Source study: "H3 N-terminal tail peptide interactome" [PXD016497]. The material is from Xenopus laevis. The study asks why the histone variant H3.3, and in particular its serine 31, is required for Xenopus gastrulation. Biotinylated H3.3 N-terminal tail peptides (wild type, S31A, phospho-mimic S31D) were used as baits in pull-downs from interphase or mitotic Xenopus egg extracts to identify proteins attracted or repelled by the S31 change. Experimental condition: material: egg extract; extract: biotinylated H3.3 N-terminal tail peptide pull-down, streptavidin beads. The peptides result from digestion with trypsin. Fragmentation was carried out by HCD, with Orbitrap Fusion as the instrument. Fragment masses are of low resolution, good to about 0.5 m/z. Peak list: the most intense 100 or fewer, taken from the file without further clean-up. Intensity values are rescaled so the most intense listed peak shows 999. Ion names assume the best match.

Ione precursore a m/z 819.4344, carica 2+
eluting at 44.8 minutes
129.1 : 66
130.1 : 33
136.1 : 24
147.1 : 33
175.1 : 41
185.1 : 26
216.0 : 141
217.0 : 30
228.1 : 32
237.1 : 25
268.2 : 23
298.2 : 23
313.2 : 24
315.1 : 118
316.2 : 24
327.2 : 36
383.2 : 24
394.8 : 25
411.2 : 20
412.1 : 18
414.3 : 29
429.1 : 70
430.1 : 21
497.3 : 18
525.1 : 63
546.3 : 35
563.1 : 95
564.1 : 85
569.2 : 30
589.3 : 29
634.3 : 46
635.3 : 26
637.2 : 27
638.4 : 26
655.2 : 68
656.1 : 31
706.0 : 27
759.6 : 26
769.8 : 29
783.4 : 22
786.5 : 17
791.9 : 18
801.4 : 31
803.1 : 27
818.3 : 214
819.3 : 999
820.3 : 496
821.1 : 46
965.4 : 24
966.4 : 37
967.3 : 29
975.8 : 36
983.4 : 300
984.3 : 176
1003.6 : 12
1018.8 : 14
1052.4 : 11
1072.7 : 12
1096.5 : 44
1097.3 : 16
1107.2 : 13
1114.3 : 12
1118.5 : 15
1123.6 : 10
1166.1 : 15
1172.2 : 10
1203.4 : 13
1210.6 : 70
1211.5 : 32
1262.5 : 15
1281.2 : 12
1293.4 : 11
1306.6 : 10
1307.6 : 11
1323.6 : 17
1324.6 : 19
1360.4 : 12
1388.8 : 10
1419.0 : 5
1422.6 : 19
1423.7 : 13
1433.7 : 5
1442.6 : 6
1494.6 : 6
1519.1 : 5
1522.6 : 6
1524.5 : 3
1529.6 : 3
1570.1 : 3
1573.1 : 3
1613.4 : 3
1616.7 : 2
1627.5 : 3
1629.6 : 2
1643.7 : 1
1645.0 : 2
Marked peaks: 147.1 (y1 +K), 429.1 (y4 +PNA), 983.4 (y10), 1096.5 (y11 +I), 1210.6 (y12 +N), 1323.6 (y13 +L), 1422.6 (y14 +V), 216.0 (b2 +SQ), 315.1 (b3 +V), 655.2 (b6 +LNI), 965.4 (y10-H2O), 966.4 (y10-NH3), 298.2 (b3-NH3), 525.1 (b5-NH3), 637.2 (b6-H2O), 430.1 (y4 13C), 656.1 (b6 13C), 967.3 (y10-NH3 13C), 984.3 (y10 13C), 1097.3 (y11 13C), 1211.5 (y12 13C), 1423.7 (y14 13C)
Candidate peptides:
- SQVLNIPTNAGNPNAK 99%
Calculated mass: 1636.8533 Da
Explained intensity: 30%
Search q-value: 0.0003
Order taken from the database: S1-Q2, P7-N12, P13-A15